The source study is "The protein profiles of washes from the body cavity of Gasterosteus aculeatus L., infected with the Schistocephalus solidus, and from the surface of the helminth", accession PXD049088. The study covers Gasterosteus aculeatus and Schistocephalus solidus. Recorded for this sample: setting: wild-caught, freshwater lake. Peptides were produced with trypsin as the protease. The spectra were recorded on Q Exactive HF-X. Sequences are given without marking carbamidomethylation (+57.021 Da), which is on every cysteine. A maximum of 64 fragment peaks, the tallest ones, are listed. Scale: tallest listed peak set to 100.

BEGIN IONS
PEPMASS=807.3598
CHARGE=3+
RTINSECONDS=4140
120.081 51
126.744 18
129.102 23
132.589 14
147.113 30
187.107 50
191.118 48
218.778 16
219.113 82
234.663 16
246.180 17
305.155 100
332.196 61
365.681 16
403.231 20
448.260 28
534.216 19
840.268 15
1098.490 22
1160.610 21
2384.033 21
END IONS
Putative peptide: AFLAAGDADGDGM[+15.9949]IGMDEFAAMVK with an M+1 precursor
Confidence: 85%
Other possibilities: other [15%]
Chemical formula: C103H159N25O36S3 | Calculated monoisotopic mass: 2418.0542 Da | Bond coverage: 7 of 23 | Taxon: Gasterosteus aculeatus | Order not shown by the fragments: A1-F2, A5-I14, G15-A20, A21-M22
Peaks accounted for:
imm. F 120.081
y1-H2O 129.102
y1 147.113
a2 191.118
b2 219.113
y2 246.180
b3 332.196
b4 403.231
y4 448.260
y10 1098.490